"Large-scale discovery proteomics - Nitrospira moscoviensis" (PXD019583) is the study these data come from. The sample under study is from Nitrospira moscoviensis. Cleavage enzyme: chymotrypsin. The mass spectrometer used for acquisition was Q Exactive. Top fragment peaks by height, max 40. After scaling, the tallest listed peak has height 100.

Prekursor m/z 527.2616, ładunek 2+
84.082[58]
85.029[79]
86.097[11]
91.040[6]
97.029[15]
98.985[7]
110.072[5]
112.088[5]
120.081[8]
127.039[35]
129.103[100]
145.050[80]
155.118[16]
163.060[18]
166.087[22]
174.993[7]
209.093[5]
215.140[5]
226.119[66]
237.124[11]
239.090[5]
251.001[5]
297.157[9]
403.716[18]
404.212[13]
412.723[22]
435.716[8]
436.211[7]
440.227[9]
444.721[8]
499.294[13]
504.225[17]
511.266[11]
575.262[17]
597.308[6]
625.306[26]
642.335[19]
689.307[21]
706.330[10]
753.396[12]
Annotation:
| m/z | ion |
|---|---|
| 166.09 | y(1) +F |
| 237.12 | y(2) +A |
| 504.23 | b(4) |
| 575.26 | b(5) +A |
| 689.31 | b(6) +N |
| 444.72 | b(8)++ +KA |
| 440.23 | b(4)-CH4SO |
| 511.27 | b(5)-CH4SO |
| 625.31 | b(6)-CH4SO |
| 435.72 | b(8)-H2O++ |
| 436.21 | b(8)-NH3++ |
| 84.08 | immonium K-NH3 |
| 112.09 | immonium R-NH3 |
| 120.08 | immonium F |
Peptide: RM(ox)AEANKAF - 90%
PTMs: oxidation on M2 | Elemental formula: C44H72N14O14S | Share of listed intensity explained: 28% | Cleavages seen: 5 of 8 | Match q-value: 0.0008 | Protein's organism: Nitrospira moscoviensis | Specificity: one end was not made by the enzyme | Order not shown by the fragments: R1-E4